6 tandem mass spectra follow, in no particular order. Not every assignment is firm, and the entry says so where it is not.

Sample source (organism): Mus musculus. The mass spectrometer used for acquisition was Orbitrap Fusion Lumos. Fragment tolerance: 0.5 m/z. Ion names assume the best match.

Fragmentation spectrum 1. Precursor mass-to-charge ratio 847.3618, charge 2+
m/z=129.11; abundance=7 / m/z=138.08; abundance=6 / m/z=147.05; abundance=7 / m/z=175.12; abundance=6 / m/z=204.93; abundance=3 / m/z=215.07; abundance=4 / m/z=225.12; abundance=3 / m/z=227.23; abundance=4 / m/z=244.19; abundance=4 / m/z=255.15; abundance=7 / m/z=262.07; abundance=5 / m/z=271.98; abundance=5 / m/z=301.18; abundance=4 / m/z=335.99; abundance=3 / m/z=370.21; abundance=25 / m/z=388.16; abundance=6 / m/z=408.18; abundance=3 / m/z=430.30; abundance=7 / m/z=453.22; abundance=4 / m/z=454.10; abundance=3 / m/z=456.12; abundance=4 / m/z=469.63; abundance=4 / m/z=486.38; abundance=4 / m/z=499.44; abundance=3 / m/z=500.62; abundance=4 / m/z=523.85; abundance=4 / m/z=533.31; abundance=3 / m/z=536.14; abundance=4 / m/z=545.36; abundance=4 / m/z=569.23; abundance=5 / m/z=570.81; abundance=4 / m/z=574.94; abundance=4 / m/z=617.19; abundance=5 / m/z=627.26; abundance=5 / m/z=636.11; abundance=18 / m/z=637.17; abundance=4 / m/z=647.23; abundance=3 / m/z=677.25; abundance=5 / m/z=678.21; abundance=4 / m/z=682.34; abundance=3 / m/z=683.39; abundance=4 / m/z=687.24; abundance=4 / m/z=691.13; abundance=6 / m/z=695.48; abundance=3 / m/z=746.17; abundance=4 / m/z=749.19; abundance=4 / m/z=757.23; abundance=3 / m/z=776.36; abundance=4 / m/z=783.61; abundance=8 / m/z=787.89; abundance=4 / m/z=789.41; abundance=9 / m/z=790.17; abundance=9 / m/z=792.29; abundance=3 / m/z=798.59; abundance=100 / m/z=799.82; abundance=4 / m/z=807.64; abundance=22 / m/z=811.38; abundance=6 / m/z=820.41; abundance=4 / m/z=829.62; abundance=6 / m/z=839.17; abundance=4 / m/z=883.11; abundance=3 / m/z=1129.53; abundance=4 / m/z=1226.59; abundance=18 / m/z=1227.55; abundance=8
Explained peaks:
y1 +R	175.12
y2 +P	271.98
y5 +SSS	533.31
y7 +SA	691.13
y8 +T	792.29
y11 +SSY	1129.53
y12 +P	1226.59
b2 +SR	244.19
b3 +G	301.18
y2-NH3	255.15
b4-H3PO4	370.21
prec-H3PO4 2+	798.59
y12 isotope	1227.55
Sequences that fit:
#1 SRGS[Phospho]PSSYTSASSSPR, fair
#2 SRGSPSS[Phospho]YTSASSSPR, speculative
#3 SRGSPS[Phospho]SYTSASSSPR, speculative
#4 SRGSPSSYT[Phospho]SASSSPR, speculative
The doubt is over which residue is modified.
Observed mass: 1692.709 Da

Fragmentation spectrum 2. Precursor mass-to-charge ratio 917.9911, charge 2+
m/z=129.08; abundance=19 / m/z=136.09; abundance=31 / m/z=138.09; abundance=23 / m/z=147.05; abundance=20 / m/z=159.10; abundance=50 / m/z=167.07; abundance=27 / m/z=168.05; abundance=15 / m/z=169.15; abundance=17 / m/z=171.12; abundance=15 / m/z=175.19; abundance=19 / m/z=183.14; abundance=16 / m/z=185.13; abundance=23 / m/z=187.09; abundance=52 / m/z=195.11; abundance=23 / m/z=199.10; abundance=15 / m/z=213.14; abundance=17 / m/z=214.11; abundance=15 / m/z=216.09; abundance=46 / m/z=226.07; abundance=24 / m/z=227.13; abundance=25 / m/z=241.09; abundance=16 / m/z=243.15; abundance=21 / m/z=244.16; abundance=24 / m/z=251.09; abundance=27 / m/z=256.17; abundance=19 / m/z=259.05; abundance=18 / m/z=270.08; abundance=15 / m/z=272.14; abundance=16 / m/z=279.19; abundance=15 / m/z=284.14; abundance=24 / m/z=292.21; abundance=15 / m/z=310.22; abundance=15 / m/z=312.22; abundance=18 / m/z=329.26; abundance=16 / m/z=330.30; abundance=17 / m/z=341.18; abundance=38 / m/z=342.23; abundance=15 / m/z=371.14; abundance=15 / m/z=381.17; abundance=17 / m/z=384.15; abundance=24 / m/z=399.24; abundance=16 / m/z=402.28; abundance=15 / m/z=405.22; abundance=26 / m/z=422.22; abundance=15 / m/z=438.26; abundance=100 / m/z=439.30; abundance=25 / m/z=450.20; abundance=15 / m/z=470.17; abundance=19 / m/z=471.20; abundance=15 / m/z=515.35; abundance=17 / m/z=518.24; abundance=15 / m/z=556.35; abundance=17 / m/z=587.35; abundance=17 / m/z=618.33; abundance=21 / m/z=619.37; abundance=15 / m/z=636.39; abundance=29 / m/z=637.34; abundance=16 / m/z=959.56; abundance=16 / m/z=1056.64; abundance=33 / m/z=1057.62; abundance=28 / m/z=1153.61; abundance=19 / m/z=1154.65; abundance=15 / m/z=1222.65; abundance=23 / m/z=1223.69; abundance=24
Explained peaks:
y1 +K	147.05
y2 +P	244.16
y3 +P	341.18
y4 +P	438.26
y6 +PT	636.39
y9 +PLL	959.56
y10 +P	1056.64
y11 +S[Phospho]	1223.69
b2 +SV	187.09
b4 +SQ	402.28
b5 +L	515.35
y1-H2O	129.08
y2-H2O	226.07
y2-NH3	227.13
y6-H2O	618.33
y12-H3PO4	1222.65
b2-H2O	169.15
b3-H2O	256.17
b4-H2O	384.15
a2	159.10
y4 isotope	439.30
y6 isotope	637.34
Sequences that fit:
#1 SVSQLPS[Phospho]PPLLPTPPPK, firm
Observed mass: 1833.968 Da; Stretches of unproven order: S1-V2, S3-Q4, P9-L11, P12-T13

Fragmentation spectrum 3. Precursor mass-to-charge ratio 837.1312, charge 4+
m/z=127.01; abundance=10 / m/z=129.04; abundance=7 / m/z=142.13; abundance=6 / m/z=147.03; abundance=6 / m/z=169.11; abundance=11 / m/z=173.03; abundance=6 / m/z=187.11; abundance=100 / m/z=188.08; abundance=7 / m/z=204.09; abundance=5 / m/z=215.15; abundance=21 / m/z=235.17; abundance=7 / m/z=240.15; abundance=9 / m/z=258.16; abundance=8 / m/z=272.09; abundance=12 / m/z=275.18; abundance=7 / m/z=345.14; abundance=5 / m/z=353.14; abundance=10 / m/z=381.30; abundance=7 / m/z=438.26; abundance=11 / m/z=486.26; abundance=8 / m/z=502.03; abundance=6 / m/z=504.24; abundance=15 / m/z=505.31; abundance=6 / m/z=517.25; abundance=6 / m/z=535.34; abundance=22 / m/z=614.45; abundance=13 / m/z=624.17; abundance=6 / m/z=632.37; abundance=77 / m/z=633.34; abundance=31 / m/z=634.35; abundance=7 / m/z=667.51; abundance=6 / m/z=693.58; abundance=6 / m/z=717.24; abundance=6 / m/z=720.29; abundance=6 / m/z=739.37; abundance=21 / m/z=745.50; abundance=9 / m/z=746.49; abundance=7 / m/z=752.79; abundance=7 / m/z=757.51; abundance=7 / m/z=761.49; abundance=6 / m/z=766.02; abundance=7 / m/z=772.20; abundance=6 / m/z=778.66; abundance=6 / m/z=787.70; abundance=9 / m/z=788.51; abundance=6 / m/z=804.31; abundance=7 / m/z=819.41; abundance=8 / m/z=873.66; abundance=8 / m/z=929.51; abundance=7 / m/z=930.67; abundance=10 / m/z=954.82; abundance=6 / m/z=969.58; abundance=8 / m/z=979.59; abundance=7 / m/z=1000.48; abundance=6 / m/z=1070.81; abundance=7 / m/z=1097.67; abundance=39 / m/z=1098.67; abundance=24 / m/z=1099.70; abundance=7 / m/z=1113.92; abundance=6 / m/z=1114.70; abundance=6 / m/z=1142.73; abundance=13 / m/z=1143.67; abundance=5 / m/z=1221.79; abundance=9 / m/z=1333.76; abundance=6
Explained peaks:
y1 +K	147.03
y3 +PH	381.30
y4 +G	438.26
y5 +P	535.34
y6 +P	632.37
y7 +L	745.50
y10 +AAL	1000.48
y11 +P	1097.67
y13 +HV	1333.76
y13 2+	667.51
y17 2+	930.67
b2 +DV	215.15
b3 +G	272.09
y1-H2O	129.04
y5-H2O	517.25
y6-H2O	614.45
y21-H3PO4 2+	1070.81
y23-H3PO4 2+	1142.73
y25-H3PO4 2+	1221.79
a2	187.11
y6 isotope	633.34
y11 isotope	1098.67
Sequences that fit:
#1 DVGDGSSTSSAGSGGS[Phospho]PDHHHHVPAALLPPGPHK, fair
#2 DVGDGSSTSSAGS[Phospho]GGSPDHHHHVPAALLPPGPHK, speculative
The doubt is over which residue is modified.
Observed mass: 3344.496 Da

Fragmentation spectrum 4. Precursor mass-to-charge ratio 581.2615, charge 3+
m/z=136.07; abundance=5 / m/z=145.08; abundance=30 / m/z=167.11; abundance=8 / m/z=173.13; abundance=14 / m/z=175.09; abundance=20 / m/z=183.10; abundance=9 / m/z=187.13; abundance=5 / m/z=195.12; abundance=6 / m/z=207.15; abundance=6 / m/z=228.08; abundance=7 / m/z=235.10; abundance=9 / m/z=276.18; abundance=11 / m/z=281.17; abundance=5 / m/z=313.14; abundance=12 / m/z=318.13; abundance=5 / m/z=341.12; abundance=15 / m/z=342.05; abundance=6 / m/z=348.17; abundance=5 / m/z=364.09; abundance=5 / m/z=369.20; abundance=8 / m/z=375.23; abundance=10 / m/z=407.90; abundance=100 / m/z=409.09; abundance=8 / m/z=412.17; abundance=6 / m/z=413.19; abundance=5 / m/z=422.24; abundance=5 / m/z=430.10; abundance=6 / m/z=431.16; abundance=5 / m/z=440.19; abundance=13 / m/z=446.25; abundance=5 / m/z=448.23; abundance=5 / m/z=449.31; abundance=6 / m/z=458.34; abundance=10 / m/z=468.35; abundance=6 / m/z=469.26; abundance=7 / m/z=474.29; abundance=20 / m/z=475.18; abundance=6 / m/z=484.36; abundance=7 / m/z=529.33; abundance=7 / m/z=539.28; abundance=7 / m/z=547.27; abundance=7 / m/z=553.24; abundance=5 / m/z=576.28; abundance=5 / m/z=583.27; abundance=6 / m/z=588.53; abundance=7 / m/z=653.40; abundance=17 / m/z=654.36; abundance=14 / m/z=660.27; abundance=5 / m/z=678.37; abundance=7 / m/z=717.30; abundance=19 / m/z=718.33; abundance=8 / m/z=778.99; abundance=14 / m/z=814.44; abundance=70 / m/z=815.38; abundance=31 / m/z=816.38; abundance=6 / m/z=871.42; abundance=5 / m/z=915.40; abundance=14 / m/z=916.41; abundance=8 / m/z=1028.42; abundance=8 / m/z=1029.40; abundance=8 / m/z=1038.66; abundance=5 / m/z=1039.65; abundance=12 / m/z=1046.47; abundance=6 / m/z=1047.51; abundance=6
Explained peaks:
y1 +R	175.09
y2 +T	276.18
y3 +V	375.23
y4 +V	474.29
y5 +Y[Phospho]	717.30
y6 +P	814.44
y6 2+	407.90
y7 +T	915.40
y7 2+	458.34
y8 +M	1046.47
b2 +TA	173.13
y8-H2O	1028.42
b4-H2O	313.14
b6-H2O	547.27
a2	145.08
y4 isotope	475.18
y5 isotope	718.33
y6 isotope	815.38
y7 isotope	916.41
Sequences that fit:
#1 TAGTSFMMTPY[Phospho]VVTR, firm
Observed mass: 1740.763 Da; Stretches of unproven order: T1-A2, G3-M7

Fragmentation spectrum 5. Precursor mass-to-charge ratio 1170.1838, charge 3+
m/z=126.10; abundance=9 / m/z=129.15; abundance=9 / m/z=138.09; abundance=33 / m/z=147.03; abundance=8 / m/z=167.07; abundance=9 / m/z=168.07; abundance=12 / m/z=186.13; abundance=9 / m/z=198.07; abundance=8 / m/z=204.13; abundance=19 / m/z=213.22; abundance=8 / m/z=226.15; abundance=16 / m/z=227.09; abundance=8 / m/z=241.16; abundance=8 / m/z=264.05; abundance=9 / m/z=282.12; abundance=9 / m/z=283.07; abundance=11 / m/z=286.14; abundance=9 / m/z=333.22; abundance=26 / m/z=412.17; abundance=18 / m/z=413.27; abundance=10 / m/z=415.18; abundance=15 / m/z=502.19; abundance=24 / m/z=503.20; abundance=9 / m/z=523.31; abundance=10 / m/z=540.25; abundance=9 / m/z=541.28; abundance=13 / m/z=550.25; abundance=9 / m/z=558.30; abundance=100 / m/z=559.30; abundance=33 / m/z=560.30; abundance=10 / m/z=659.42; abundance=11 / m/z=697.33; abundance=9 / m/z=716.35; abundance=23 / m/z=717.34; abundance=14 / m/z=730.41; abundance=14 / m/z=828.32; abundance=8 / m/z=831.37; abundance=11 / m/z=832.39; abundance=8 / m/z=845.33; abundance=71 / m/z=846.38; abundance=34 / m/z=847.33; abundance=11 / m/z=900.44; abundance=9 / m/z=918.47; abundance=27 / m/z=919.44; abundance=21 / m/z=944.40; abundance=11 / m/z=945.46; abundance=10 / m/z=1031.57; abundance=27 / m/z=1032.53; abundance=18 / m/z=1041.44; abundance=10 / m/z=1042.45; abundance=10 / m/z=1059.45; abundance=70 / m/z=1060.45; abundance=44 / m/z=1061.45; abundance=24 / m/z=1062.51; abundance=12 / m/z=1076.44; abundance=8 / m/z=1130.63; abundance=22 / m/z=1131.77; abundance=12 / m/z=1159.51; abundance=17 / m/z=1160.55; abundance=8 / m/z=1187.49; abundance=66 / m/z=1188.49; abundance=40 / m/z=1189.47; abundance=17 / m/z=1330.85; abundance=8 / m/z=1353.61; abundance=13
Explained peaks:
y1 +K	147.03
y3 +GE	333.22
y3 2+	167.07
y5 +PQ	558.30
y6 +T	659.42
y7 +G	716.35
y8 +D	831.37
y9 +S	918.47
y10 +I	1031.57
y11 +V	1130.63
b2 +RE	286.14
b3 +E	415.18
b4 +S	502.19
b6 +PM	730.41
b7 +D	845.33
b8 +V	944.40
b9 +D	1059.45
b10 +Q	1187.49
y5-H2O	540.25
y5-NH3	541.28
y9-H2O	900.44
b7-NH3	828.32
b12-H3PO4	1353.61
a10	1159.51
a1 or y1-H2O	129.15
b9-H2O or b19-H3PO4 2+	1041.44
b4 isotope	503.20
y5 isotope	559.30
b7 isotope	846.38
y10 isotope	1032.53
b9 isotope	1060.45
y11 isotope	1131.77
b10 isotope	1188.49
Sequences that fit:
#1 REESPMDVDQPS[Phospho]PSAQDTQSIVISDGTPQGEK, fair
#2 REESPMDVDQPSPS[Phospho]AQDTQSIVISDGTPQGEK, speculative
#3 REESPMDVDQPSPSAQDT[Phospho]QSIVISDGTPQGEK, speculative
#4 REESPMDVDQPSPSAQDTQS[Phospho]IVISDGTPQGEK, speculative
The doubt is over which residue is modified.
Observed mass: 3507.530 Da

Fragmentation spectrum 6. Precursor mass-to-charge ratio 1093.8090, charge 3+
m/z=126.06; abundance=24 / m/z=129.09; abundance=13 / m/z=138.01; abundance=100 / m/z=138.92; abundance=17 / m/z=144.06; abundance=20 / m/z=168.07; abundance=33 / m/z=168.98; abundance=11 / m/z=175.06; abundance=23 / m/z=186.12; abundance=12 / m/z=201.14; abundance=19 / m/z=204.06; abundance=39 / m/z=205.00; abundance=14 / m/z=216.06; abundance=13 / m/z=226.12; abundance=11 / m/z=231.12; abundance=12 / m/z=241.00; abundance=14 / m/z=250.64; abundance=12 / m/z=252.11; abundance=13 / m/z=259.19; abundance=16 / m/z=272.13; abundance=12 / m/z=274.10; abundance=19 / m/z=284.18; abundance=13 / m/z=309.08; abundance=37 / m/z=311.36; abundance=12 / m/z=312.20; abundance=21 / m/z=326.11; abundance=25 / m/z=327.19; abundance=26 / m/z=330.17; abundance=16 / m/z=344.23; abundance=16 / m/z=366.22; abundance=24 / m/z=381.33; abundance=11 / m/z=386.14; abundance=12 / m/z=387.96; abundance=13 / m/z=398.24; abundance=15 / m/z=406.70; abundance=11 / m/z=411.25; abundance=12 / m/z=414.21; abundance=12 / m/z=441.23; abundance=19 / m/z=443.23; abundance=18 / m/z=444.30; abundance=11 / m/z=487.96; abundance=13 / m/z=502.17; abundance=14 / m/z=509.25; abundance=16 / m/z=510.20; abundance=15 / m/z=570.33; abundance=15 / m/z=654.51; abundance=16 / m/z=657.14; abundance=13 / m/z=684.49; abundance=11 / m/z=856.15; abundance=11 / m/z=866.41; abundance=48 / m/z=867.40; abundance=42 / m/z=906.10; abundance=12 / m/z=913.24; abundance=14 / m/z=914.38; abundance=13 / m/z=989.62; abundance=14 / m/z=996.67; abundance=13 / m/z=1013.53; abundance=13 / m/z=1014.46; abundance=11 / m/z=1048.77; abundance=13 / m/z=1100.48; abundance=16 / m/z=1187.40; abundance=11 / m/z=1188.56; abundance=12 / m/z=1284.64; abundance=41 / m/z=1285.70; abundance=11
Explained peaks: nothing assigned
Sequences that fit: none found
Observed mass: 3278.405 Da